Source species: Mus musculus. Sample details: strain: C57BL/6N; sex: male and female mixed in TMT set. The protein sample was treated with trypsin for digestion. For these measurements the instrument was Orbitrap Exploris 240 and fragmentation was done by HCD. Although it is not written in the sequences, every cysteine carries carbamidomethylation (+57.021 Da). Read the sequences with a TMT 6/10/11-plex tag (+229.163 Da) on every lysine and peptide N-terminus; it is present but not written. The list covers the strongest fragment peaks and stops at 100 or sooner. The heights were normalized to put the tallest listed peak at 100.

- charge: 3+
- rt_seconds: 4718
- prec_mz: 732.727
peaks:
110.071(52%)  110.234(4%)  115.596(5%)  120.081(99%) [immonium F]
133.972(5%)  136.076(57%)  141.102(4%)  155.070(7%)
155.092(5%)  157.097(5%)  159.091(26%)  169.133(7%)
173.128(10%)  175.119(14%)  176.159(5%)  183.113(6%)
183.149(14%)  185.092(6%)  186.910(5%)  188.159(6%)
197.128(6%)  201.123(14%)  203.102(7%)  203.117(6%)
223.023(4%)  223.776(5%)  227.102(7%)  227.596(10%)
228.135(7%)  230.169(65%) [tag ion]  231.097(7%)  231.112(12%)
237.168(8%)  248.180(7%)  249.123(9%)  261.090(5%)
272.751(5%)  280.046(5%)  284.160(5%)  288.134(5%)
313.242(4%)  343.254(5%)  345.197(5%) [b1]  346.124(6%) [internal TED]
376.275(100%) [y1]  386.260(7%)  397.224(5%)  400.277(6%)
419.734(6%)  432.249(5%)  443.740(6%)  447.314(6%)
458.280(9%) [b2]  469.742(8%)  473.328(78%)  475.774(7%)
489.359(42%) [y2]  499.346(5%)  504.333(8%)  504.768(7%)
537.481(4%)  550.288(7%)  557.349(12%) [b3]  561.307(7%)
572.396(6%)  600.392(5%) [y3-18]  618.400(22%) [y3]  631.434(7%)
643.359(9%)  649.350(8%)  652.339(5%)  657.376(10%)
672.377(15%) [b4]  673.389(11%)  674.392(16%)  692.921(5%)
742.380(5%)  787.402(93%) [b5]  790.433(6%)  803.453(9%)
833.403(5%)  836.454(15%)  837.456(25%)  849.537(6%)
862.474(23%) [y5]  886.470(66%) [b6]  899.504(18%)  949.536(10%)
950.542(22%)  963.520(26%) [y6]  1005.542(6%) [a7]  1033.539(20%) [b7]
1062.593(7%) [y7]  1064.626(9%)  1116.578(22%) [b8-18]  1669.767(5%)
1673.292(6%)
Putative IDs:
* DLVDDVFTVTEDEIK - confident
Chemical formula: C92[13C]8H160N18[15N]2O34
Theoretical neutral mass: 2195.1615 Da
Explained intensity: 45%
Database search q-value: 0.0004
Order not shown by the fragments: E11-D12